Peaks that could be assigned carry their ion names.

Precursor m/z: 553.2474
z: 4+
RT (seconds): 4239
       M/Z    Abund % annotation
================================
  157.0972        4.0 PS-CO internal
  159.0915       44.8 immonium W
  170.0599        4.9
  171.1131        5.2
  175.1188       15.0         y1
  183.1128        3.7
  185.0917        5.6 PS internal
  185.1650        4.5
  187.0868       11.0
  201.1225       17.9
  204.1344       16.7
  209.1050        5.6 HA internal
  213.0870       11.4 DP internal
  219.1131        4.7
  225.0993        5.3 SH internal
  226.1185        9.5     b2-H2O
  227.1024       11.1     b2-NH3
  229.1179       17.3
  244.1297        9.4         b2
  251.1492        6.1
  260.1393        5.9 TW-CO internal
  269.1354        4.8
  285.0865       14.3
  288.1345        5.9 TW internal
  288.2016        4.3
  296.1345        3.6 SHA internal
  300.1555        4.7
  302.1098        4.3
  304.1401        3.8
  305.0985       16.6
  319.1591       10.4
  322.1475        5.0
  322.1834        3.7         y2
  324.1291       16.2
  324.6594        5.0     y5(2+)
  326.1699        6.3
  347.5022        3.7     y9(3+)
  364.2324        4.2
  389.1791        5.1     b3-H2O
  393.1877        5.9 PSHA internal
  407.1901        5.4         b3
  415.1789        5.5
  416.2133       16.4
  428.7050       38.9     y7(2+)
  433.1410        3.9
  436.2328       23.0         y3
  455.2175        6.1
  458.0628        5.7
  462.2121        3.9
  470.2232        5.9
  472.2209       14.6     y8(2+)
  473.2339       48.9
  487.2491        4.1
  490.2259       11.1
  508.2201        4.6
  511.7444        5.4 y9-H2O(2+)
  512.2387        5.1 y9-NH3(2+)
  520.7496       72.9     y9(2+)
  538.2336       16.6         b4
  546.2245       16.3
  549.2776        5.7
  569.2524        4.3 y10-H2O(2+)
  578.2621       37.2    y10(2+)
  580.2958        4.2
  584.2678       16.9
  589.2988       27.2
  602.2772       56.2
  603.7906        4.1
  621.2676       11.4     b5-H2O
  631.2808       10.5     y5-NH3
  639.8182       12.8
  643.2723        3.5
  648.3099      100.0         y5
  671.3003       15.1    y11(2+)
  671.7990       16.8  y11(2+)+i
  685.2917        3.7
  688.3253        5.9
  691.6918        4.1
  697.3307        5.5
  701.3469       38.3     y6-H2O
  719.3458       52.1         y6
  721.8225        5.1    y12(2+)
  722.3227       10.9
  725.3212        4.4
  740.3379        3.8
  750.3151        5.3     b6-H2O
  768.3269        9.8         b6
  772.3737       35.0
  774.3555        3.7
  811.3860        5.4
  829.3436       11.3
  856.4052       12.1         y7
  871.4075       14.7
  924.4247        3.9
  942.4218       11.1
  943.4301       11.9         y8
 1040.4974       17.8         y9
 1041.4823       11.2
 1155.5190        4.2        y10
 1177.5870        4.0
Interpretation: DKYMTETWDPSHAPDNFR 99%
Mods: none; Precursor error: +3.2 ppm; Bond coverage: 14 of 17; Species: Homo sapiens; Measured neutral mass: 2208.960 Da; Order taken from the database: D1-K2, T5-E6, P14-D15

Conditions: The specimen is from Homo sapiens. Sample details: strain: LoVo. Peptides were generated by digestion with trypsin. How were the ions fragmented? By HCD.